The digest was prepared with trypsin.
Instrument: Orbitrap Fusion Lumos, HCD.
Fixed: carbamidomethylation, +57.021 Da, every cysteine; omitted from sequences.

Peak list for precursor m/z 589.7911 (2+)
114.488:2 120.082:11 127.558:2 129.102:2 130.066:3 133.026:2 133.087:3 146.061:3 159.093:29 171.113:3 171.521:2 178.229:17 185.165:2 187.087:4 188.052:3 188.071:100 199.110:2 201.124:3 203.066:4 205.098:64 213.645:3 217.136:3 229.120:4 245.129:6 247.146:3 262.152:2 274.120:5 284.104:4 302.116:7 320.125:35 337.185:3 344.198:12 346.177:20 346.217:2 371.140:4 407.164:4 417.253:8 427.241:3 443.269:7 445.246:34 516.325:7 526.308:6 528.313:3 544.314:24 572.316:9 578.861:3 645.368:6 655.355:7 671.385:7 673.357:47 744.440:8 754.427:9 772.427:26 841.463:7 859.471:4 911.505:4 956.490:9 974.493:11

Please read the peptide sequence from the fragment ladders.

Precursor at m/z 589.7911 and 2+, hence neutral mass 1177.568 Da.

b ions read from the N-terminal end; the starting point is a proton (1.007):
b2 199.110: +198.103 = a mass that would fit P + T
b3 346.177: +147.067 = F
b4 445.246: +99.069 = V
b5 544.314: +99.068 = V
b6 673.357: +129.043 = E
b7 772.427: +99.070 = V
b9 974.493: +202.066 = a mass that would fit A + M, or D + S
From the final b ion to the whole peptide (MH+ minus water): 186.07 = W

Result: (198.103 Da)FVVEV(202.066 Da)W, incomplete where a mass is shown.

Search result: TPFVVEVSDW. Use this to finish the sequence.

TP weighs 198.100, for the gap of 198.103.
SD weighs 202.059, for the gap of 202.066.
Calculated mass 1177.566 Da; observed 1177.568 Da.

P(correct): 99%
Assignments:
mz,ion
120.082,immonium F
159.093,immonium W
171.113,a2
187.087,y1-H2O
199.110,b2
201.124,internal VE-CO
203.066,internal SD
205.098,y1
217.136,internal PF-CO
229.120,internal VE
245.129,internal PF
247.146,internal FV
302.116,y2-H2O
320.125,y2
344.198,internal PFV
346.177,b3
417.253,a4
443.269,internal PFVV
445.246,b4
526.308,b5-H2O
544.314,b5
673.357,b6
772.427,b7
974.493,b9